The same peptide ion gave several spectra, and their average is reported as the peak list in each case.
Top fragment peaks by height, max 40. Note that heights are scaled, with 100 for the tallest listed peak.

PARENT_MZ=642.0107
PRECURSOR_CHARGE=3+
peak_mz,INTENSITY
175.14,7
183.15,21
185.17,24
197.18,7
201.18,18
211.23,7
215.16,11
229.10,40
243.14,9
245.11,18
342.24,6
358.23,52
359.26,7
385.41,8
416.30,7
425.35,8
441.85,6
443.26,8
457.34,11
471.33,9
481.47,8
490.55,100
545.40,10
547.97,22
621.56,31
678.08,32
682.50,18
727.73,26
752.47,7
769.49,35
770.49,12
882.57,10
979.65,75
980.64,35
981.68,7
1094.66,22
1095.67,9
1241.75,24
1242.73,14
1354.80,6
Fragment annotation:
y1 +R	175.14
y3 +QL	416.30
y4 +E	545.40
y5 +H	682.50
y6 +S	769.49
y6^2+	385.41
y7 +L	882.57
y7^2+	441.85
y8 +P	979.65
y8^2+	490.55
y9 +D	1094.66
y9^2+	547.97
y10 +F	1241.75
y10^2+	621.56
y11 +I	1354.80
y11^2+	678.08
y12^2+ +V	727.73
b2 +LD	229.10
b3 +E	358.23
b4 +I	471.33
y6-NH3	752.47
y8-H2O^2+	481.47
b2-H2O	211.23
a2	201.18
a4	443.26
b3 isotope	359.26
y6 isotope	770.49
y8 isotope	980.64
y9 isotope	1095.67
Peptide: LDEIVIFDPLSHEQLR (almost certain, 99%)
Modifications: none; Formula: C87H138N22O27; Monoisotopic mass: 1923.0102 Da; Intensity explained: 83%; Bond coverage: 13 of 15; Order not fixed by the main ion series: L1-D2, Q14-L15

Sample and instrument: The sample was prepared from Zea mays. Spectra were acquired by HCD fragmentation. Fragments were measured at unit resolution, so match them within 0.5 m/z.